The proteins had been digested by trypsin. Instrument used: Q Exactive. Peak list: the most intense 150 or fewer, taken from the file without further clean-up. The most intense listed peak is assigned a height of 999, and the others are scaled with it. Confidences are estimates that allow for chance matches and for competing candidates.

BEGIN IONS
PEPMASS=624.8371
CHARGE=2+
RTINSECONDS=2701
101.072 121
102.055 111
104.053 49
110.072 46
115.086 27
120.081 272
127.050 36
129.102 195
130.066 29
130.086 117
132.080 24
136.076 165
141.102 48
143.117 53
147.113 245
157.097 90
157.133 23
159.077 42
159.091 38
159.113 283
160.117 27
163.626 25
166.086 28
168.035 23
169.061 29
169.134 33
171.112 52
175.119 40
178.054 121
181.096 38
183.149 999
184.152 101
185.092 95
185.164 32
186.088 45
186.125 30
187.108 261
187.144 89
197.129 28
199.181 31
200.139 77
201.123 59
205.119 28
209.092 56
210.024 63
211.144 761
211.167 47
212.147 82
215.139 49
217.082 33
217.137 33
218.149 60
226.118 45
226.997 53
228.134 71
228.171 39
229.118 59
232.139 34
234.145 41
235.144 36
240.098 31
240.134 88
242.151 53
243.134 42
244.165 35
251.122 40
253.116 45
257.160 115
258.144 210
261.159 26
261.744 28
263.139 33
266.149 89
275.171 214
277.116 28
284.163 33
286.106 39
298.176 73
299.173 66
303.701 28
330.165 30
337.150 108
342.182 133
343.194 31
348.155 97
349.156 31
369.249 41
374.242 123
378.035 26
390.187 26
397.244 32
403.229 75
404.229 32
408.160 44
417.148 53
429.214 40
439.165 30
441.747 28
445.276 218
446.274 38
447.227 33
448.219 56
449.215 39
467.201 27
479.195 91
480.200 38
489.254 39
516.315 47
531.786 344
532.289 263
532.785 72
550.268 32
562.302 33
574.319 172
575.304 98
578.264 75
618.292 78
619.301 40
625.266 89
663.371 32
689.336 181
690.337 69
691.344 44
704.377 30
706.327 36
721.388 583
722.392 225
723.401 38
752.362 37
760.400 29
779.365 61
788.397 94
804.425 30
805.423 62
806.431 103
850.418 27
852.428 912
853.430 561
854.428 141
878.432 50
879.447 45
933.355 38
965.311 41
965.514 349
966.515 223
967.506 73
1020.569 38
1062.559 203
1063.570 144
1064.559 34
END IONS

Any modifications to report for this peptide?
Negative.

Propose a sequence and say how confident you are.
VSPLMFEAVQK (prob. 0.99)

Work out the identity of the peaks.
147.113 is y(1); 275.171 is y(2); 374.242 is y(3); 445.276 is y(4); 574.319 is y(5); 721.388 is y(6); 852.428 is y(7); 965.514 is y(8); 1062.559 is y(9); 531.786 is y(9)^2; 575.304 is y(10)^2; 187.108 is b(2); 284.163 is b(3); 397.244 is b(4); 129.102 is y(1)-H2O; 130.086 is y(1)-NH3; 257.160 is y(2)-H2O; 258.144 is y(2)-NH3; 266.149 is b(3)-H2O; 159.113 is a(2); 369.249 is a(4); 143.117 is int AV-CO; 157.097 is int SP-CO; 171.112 is int AV; 183.149 is int PL-CO; 185.092 is int SP; 200.139 is int VQ-CO; 211.144 is int PL; 228.134 is int VQ; 277.116 is int FE; 298.176 is int SPL; 299.173 is int AVQ; 342.182 is int PLM; 348.155 is int FEA; 408.160 is int MFE; 429.214 is int SPLM; 447.227 is int FEAV; 479.195 is int MFEA; 489.254 is int PLMF; 618.292 is int PLMFE; 689.336 is int PLMFEA; 101.072 is immonium Q; 102.055 is immonium E; 104.053 is immonium M; 120.081 is immonium F; 160.117 is a(2) M+1; 184.152 is int PL-CO M+1; 212.147 is int PL M+1; 349.156 is int FEA M+1; 480.200 is int MFEA M+1; 532.289 is y(9)^2 M+1; 619.301 is int PLMFE M+1; 690.337 is int PLMFEA M+1; 691.344 is int PLMFEA M+2; 722.392 is y(6) M+1; 723.401 is y(6) M+2; 853.430 is y(7) M+1; 854.428 is y(7) M+2; 966.515 is y(8) M+1; 1063.570 is y(9) M+1

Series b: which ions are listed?
b2, b3 and b4.